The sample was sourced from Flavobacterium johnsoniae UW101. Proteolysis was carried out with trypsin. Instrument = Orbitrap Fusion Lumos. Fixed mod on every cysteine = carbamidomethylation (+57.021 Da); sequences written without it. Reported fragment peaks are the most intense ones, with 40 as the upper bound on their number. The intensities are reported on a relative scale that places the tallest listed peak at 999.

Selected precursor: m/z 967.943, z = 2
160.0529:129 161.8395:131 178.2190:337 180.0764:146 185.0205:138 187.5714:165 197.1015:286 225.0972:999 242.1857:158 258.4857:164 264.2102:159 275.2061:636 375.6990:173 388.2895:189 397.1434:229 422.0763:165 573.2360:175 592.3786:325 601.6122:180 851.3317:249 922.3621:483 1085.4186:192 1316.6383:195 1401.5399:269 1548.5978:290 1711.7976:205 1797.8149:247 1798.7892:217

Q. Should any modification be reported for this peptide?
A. Yes, as follows: deamidation on N4.

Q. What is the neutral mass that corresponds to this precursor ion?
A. By the relation M = (m/z − 1.00728) × 2, M is 1933.871 Da.

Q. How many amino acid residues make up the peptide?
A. A total of 17 residues.

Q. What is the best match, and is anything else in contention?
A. HSGN[+0.9840]GFSYAYEEGFLKK 0.98

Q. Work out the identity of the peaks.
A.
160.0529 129 n/a
161.8395 131 n/a
178.2190 337 n/a
180.0764 146 n/a
185.0205 138 n/a
187.5714 165 n/a
197.1015 286 a2
225.0972 999 b2
242.1857 158 internal LK
258.4857 164 n/a
264.2102 159 n/a
275.2061 636 y2
375.6990 173 n/a
388.2895 189 y3
397.1434 229 b4
422.0763 165 n/a
573.2360 175 n/a
592.3786 325 y5
601.6122 180 n/a
851.3317 249 b8
922.3621 483 b9
1085.4186 192 b10
1316.6383 195 y11-H2O
1401.5399 269 n/a
1548.5978 290 n/a
1711.7976 205 n/a
1797.8149 247 y16
1798.7892 217 n/a

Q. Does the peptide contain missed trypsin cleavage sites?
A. 1; cleavage was missed after K16.

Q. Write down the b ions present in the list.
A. b2, b4, b8, b9 and b10.